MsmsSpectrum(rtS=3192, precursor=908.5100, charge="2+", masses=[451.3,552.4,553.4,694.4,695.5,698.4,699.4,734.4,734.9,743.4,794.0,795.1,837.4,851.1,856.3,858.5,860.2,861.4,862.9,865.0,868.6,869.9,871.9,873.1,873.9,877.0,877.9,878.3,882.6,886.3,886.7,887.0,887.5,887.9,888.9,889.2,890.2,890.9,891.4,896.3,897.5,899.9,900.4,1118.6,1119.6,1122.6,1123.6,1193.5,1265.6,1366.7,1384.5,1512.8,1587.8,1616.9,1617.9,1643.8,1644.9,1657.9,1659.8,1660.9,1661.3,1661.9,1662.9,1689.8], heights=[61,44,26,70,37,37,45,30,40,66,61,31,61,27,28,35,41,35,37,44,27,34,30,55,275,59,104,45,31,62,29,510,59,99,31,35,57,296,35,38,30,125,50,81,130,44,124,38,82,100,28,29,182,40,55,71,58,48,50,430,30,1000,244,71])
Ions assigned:
y1: 451.3
y2: 552.4
y4: 694.4
y8: 1118.6
b6: 698.4
b8: 896.3
b10: 1122.6
b11: 1193.5
y4+i: 695.5
Candidate peptides:
- [Acetyl]-TSTPLRPTPEAATK[TMTpro] (confidence 0.90)
Precursor mass error: -0.5 ppm
Explained intensity: 8%
Bonds covered: 6 of 13
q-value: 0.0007
Order not shown by the fragments: T1-R6, P7-T8, P9-E10

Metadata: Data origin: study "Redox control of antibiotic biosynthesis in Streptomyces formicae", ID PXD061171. The biological source of the sample is Streptomyces formicae. The sample: material: whole-cell biomass; medium: SFM agar; time: 5 days growth. The enzyme used for digestion was trypsin. Recorded with CID fragmentation (instrument: Orbitrap Eclipse). Fragment tolerance: 0.5 m/z.